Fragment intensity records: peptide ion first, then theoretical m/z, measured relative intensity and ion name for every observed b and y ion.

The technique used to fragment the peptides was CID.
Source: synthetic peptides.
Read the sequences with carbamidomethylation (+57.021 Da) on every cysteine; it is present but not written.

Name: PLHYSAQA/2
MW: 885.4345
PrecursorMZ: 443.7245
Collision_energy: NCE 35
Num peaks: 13
218.114 4 y2
289.151 2 y3
299.653 1 b5++
335.171 3 b6++
348.203 8 b3
376.183 8 y4
395.198 1 y7++
399.201 100 b7++
511.266 7 b4
539.246 5 y5
598.298 4 b5
669.336 12 b6
797.394 4 b7

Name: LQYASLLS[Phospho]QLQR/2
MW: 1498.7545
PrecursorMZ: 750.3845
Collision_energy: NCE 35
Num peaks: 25
242.150 26 b2
303.178 37 y2
405.213 26 b3
412.705 1 y6++
416.262 22 y3
469.247 1 y7++
476.250 24 b4
512.763 4 y8++
544.320 22 y4
548.282 6 y9++
563.282 12 b5
629.813 29 y10++
676.366 33 b6
693.842 17 y11++
711.319 100 y5
789.451 25 b7
824.403 37 y6
937.487 23 y7
956.449 2 b8
1024.519 68 y8
1084.507 5 b9
1095.556 34 y9
1197.592 16 b10
1258.619 53 y10
1325.650 21 b11

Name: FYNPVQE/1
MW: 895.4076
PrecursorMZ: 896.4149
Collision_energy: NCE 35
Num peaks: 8
276.119 3 y2
311.139 6 b2
425.182 6 b3
472.240 100 y4
522.235 4 b4
586.283 34 y5
621.303 24 b5
749.362 65 b6

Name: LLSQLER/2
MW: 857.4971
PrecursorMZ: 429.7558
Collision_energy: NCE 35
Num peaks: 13
175.119 3 y1
227.175 32 b2
304.162 5 y2
314.207 3 b3
316.672 4 y5++
373.214 2 y6++
417.246 6 y3
442.266 1 b4
545.304 5 y4
555.350 2 b5
632.336 100 y5
684.393 2 b6
745.420 4 y6